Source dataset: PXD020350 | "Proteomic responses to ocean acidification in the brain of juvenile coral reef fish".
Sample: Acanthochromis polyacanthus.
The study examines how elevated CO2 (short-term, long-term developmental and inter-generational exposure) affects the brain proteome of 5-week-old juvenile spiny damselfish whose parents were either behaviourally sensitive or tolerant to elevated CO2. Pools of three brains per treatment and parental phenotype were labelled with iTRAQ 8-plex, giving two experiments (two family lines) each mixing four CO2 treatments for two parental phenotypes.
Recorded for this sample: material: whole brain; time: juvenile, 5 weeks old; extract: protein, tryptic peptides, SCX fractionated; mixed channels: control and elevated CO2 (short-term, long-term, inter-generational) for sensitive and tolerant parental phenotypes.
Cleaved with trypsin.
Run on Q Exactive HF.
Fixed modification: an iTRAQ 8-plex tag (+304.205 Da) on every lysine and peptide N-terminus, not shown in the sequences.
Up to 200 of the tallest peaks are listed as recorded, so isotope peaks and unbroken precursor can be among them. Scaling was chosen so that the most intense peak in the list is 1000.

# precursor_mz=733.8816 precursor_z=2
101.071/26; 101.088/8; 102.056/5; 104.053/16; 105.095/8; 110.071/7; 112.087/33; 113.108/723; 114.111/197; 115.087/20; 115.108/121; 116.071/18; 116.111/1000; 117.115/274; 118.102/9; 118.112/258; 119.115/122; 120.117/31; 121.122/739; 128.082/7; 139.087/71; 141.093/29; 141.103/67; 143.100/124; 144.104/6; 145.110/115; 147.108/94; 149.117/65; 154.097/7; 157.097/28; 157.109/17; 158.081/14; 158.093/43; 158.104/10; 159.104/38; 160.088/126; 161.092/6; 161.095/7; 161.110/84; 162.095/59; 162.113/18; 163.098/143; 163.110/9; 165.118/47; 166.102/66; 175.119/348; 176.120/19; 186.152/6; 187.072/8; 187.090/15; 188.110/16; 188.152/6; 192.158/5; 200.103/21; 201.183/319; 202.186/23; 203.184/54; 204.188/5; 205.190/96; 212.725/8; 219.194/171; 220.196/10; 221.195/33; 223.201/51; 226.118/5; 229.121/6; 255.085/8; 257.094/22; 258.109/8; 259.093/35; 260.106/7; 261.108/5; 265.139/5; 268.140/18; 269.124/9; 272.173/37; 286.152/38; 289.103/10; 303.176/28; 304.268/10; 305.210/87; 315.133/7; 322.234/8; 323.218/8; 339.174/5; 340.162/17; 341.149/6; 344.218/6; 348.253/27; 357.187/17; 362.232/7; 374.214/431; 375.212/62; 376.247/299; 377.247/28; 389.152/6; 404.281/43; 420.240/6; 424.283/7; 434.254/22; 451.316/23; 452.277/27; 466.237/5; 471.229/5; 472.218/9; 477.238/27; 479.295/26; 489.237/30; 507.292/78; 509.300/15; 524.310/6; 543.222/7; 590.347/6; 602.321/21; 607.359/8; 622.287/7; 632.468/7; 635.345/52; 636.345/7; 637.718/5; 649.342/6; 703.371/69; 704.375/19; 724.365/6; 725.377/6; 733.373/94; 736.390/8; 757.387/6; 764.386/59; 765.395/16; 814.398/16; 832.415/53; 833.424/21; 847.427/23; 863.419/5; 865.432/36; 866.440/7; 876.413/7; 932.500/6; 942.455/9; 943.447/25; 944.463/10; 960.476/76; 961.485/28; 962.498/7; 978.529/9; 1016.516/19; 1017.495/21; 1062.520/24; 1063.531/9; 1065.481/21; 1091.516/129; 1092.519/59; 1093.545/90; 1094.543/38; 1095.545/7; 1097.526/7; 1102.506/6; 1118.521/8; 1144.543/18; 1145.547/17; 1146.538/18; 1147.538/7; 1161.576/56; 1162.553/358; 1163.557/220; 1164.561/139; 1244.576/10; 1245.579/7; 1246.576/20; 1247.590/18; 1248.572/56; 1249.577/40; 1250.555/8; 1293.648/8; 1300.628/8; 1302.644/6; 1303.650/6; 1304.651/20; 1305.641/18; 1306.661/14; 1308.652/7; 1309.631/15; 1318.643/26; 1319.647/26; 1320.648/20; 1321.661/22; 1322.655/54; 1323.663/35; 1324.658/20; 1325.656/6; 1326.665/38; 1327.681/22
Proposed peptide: AMQETIDAQR, probability 99%
Modified residues: only the fixed ones | Elemental formula: C53[13C]7H103N18[15N]O21S | Calculated mass: 1465.7502 Da | Precursor mass error: -1.0 ppm | Bonds covered: 9 of 9 | Measured neutral mass: 1465.749 Da
Fragment ions: 101.07 immonium Q | 102.06 immonium E | 104.05 immonium M | 112.09 immonium R-NH3 | 113.11 reporter | 114.11 reporter | 115.11 reporter | 116.11 reporter | 117.12 reporter | 118.10 reporter | 118.11 reporter | 119.12 reporter | 120.12 reporter | 121.12 reporter | 157.11 y1-H2O | 158.09 y1-NH3 | 175.12 y1 | 176.12 y1 iso1 | 286.15 y2-NH3 | 303.18 y2 | 305.21 tag ion | 348.25 a1 | 357.19 y3-NH3 | 374.21 y3 | 376.25 b1 | 377.25 b1 iso1 | 471.23 y4-H2O | 472.22 y4-NH3 | 479.30 a2 | 489.24 y4 | 507.29 b2 | 602.32 y5 | 607.36 a3 | 635.35 b3 | 636.35 b3 iso1 | 703.37 y6 | 704.38 y6 iso1 | 736.39 a4 | 764.39 b4 | 765.40 b4 iso1 | 814.40 y7-H2O | 832.42 y7 | 833.42 y7 iso1 | 847.43 b5-H2O | 865.43 b5 | 866.44 b5 iso1 | 942.46 y8-H2O | 943.45 y8-NH3 | 960.48 y8 | 961.49 y8 iso1 | 978.53 b6 | 1091.52 y9 | 1092.52 y9 iso1 | 1093.55 b7 | 1094.54 b7 iso1 | 1095.55 b7 iso2